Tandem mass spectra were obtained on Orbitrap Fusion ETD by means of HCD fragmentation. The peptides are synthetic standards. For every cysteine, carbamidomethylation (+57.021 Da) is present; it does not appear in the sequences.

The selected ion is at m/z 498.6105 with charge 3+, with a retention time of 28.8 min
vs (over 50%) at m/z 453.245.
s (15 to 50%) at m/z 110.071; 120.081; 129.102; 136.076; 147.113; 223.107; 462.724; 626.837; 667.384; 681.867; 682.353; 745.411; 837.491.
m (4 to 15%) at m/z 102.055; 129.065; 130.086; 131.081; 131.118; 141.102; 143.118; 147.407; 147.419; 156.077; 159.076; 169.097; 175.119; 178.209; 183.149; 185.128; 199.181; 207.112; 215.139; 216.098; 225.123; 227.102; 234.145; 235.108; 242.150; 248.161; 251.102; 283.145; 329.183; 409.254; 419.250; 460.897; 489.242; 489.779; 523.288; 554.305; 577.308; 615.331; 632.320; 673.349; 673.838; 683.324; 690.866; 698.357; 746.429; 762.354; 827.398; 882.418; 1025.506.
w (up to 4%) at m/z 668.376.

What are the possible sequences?
LQVKTLQCFQTK
Est. probability: 0.99
Competing matches: none close

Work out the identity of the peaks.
[(129.10, "y(1)-H2O"), (682.35, "y(11)-NH3++"), (462.72, "y(7)++"), (120.08, "imm. F"), (626.84, "y(10)++"), (147.11, "y(1)"), (681.87, "y(11)-H2O++"), (1025.51, "y(8)"), (683.32, "y(5)"), (130.09, "y(1)-NH3"), (248.16, "y(2)"), (523.29, "y(4)"), (615.33, "b(10)-NH3++"), (225.12, "b(2)-NH3"), (577.31, "y(9)++"), (242.15, "b(2)"), (690.87, "y(11)++")]

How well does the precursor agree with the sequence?
The theoretical value, m/z 498.6097, yields a relative error of +1.7 ppm.

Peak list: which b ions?
b2.

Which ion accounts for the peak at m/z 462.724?
The signal at m/z 462.724 is annotated y(7)++: the last 7 residues (LQCFQTK), charge 2+.

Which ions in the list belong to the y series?
y1, y2, y4, y5, y7, y8, y9, y10 and y11.